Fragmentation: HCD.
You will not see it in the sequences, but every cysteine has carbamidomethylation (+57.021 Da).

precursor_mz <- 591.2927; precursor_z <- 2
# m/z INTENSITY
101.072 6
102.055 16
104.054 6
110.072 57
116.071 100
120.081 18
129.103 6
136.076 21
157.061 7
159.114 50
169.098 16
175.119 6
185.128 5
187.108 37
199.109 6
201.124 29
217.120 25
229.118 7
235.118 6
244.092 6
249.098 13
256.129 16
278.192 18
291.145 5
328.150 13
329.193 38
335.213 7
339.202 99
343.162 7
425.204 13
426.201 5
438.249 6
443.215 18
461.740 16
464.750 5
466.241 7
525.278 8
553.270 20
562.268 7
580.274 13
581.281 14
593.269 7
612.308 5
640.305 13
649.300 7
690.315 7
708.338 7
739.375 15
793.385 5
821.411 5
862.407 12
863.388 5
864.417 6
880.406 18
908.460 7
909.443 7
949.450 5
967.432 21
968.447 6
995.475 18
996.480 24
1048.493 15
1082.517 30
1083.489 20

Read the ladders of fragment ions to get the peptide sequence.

In neutral form, the 2+ precursor at m/z 591.2927 has a mass of 1180.571 Da.

y ions: C-terminus first, starting mass water plus a proton (19.018):
y1 116.071: +97.053 = P
y2 217.120: +101.049 = T
y4 443.215: +226.095 = a mass that would fit E + P
y5 580.274: +137.059 = H
y6 708.338: +128.064 = Q
y7 821.411: +113.073 = L/I
y8 908.460: +87.049 = S
y9 995.475: +87.015 = S
y10 1082.517: +87.042 = S
From the final y ion to the whole peptide (MH+): 99.06 = V

The b ladder begins at 1.007 (a proton) and is read from the N-terminus:
b2 187.108: +186.101 = a mass that would fit S + V
b? 739.375: +552.267 = a gap, not read here

Putting the steps together: VSSSLQH[226.095]TP. This is not a full sequence. L is written for L/I.

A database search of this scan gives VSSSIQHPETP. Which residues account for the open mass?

PE accounts for the 226.095 gap (calc. 226.095).
The whole peptide comes to 1180.572 Da, against 1180.571 measured.

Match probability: 99%
Peak annotations: y1 at 116.071, H immonium at 110.072, a2 at 159.114, b2 at 187.108, y10 at 1082.517, int(SI) at 201.124, y2 at 217.120, y9 at 995.475, y4 at 443.215, b2-H2O at 169.098, b3-H2O at 256.129, E immonium at 102.055, b10-H2O at 1048.493, b7 at 739.375, y5 at 580.274, y4-H2O at 425.204, y3-H2O at 328.150, y8 at 908.460, b4-H2O at 343.162, y6-H2O at 690.315, int(SIQH) at 466.241, y5-H2O at 562.268, y6 at 708.338, y2-H2O at 199.109, Q immonium at 101.072, int(HP) at 235.118, y7 at 821.411